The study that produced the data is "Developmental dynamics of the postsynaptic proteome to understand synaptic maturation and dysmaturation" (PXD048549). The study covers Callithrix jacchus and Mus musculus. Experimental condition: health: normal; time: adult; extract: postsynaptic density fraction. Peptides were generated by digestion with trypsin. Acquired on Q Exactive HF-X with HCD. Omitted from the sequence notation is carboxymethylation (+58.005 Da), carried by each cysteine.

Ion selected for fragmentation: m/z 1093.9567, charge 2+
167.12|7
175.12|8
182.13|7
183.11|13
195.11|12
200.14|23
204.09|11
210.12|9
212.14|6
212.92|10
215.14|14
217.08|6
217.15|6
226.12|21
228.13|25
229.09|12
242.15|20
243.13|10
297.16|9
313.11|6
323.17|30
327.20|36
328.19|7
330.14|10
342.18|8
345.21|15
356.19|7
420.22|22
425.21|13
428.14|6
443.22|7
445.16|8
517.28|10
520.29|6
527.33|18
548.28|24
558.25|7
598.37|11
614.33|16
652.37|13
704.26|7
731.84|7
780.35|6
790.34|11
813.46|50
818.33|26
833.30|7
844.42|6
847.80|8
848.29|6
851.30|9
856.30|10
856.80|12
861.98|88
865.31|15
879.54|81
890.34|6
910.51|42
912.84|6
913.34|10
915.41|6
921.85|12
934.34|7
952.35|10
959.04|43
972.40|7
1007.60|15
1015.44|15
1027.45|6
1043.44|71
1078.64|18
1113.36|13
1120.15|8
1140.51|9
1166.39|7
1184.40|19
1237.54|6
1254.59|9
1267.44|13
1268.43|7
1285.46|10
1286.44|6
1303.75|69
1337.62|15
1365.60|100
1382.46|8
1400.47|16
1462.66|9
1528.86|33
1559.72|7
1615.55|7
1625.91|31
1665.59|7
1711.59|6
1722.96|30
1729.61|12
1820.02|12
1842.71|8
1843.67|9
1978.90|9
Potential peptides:
1) EIYCHM[+15.9949]TCATDTNNIQVV | 0.99
Elemental formula: C89H139N23O35S3; Calculated monoisotopic mass: 2185.8966 Da; Mass error: +1.0 ppm; Explained intensity: 19%; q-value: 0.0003; Order not shown by the fragments: E1-I2, Y3-H5, T12-N13
Assignments: 217.15 is y2+, 345.21 is y3+, 243.13 is b2+, 704.26 is b5+, 851.30 is b6+, 952.35 is b7+, 1113.36 is b8+, 1184.40 is b9+, 1285.46 is b10+, 1400.47 is b11+, 1615.55 is b13+, 1729.61 is b14+, 865.31 is b14++, 1842.71 is b15+, 921.85 is b15++, 327.20 is y3-H2O+, 328.19 is y3-NH3+, 833.30 is b6-H2O+, 934.34 is b7-H2O+, 1166.39 is b9-H2O+, 1267.44 is b10-H2O+, 1382.46 is b11-H2O+, 1711.59 is b14-H2O+, 856.30 is b14-H2O++, 856.80 is b14-NH3++, 912.84 is b15-H2O++, 913.34 is b15-NH3++, 215.14 is a2+